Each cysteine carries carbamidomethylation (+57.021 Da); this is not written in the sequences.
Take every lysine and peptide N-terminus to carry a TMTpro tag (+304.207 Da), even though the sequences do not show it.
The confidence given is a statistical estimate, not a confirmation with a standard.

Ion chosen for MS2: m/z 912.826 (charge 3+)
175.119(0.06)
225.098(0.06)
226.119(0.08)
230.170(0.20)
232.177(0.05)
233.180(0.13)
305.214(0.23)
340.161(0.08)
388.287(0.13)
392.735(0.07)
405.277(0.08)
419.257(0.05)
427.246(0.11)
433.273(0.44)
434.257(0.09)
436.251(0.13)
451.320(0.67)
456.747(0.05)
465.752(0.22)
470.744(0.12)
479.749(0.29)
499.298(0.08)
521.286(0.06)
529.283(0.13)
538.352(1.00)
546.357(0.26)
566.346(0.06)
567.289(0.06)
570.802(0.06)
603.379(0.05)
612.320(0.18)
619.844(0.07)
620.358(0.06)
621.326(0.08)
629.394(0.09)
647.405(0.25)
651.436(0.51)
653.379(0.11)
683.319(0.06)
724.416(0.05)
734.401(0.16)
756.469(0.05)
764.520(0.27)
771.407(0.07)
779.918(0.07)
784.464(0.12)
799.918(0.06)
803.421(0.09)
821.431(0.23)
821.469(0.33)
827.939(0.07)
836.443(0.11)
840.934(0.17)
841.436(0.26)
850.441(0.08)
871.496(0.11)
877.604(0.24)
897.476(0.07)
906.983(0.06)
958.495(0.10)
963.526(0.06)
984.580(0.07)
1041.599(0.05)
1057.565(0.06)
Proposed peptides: {"ESVNSHVTTLGPQNFPASDK": "probable"}
Theoretical neutral mass: 2735.4376 Da | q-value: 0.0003 | From protein: DnaJ homolog subfamily C member 10 (Dnajc10, Q498R3) | Position in protein: 449-468 | Observed mass: 2735.456 Da
Identified fragments: {"intact tag": 305.214, "int(PQN)": 340.161, "b1": 434.257, "y1": 451.320, "b6-18^2+": 470.744, "b6^2+": 479.749, "b2": 521.286, "b7^2+": 529.283, "y2": 566.346, "b8-18^2+": 570.802, "b3": 620.358, "b9-18^2+": 621.326, "y3": 653.379, "y4": 724.416, "b4": 734.401, "b5-18": 803.421, "b5": 821.431, "y5": 821.469, "b13^2+": 827.939, "b6": 958.495, "b7": 1057.565}

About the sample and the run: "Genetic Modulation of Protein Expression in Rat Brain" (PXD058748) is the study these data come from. The biological source of the sample is Rattus norvegicus. Sample details: material: whole brain. The digest was prepared with trypsin. Precursors were fragmented using HCD; instrument: Orbitrap Fusion.